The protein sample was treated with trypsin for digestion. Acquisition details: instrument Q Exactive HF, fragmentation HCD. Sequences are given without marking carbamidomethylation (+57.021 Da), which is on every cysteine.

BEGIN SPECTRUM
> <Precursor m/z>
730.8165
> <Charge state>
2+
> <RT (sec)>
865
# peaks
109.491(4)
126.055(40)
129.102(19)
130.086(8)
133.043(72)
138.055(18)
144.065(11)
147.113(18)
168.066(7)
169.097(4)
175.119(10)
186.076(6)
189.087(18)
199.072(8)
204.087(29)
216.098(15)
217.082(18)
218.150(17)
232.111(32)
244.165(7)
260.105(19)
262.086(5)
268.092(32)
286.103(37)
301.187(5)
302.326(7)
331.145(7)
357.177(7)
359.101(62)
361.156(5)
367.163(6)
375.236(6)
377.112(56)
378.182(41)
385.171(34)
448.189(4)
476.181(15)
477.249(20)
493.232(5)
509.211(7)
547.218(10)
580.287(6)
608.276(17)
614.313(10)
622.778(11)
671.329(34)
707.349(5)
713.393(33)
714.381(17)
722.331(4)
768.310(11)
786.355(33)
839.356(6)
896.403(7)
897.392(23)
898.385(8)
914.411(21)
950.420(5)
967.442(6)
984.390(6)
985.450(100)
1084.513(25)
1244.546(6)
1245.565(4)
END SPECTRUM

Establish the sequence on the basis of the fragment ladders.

The precursor sits at m/z 730.8165 with charge 2+, so the neutral mass is 1459.618 Da.

y-ion series, C-terminus onward, starting at 19.018 (water plus a proton):
y1 147.113: +128.095 = K
y2 218.150: +71.037 = A
y3 378.182: +160.032 = C(+57.02)
y4 477.249: +99.067 = V
y5 614.313: +137.064 = H
y6 671.329: +57.016 = G
y7 786.355: +115.026 = D
y8 914.411: +128.056 = Q
y9 985.450: +71.039 = A
y10 1084.513: +99.063 = V
y11 1244.546: +160.033 = C(+57.02)
Subtract the last y ion from the whole peptide (MH+): 216.08 = a gap consistent with D + T, or E + S

Series: b; read from: N-terminus; start: a proton (1.007):
b2 217.082: +216.075 = a gap consistent with D + T, or E + S
b3 377.112: +160.030 = C(+57.02)
b4 476.181: +99.069 = V
b5 547.218: +71.037 = A
b 984.390: +437.172 = an unresolved gap

That gives <gap 216.075>CVAQDGHVCAK; these steps do not settle the rest.

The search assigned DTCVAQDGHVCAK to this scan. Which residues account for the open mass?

DT accounts for the 216.075 gap (calc. 216.075).
The peptide's calculated mass is 1459.618 Da.

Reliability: 99%
Fragment matches: y1 = 147.113 | y2 = 218.150 | y3 = 378.182 | y4 = 477.249 | y5 = 614.313 | y6 = 671.329 | y7 = 786.355 | y8 = 914.411 | y9 = 985.450 | y9²⁺ = 493.232 | y10 = 1084.513 | y11 = 1244.546 | y11²⁺ = 622.778 | b2 = 217.082 | b3 = 377.112 | b4 = 476.181 | b5 = 547.218 | b9 = 984.390 | y1-H2O = 129.102 | y1-NH3 = 130.086 | y3-NH3 = 361.156 | y7-NH3²⁺ = 385.171 | y8-H2O = 896.403 | y8-NH3 = 897.392 | y9-H2O = 967.442 | b2-H2O = 199.072 | b3-H2O = 359.101 | a2 = 189.087 | internal-CV-CO = 232.111 | internal-CV = 260.105 | internal-TC = 262.086 | internal-CVA = 331.145 | imm C(cam) = 133.043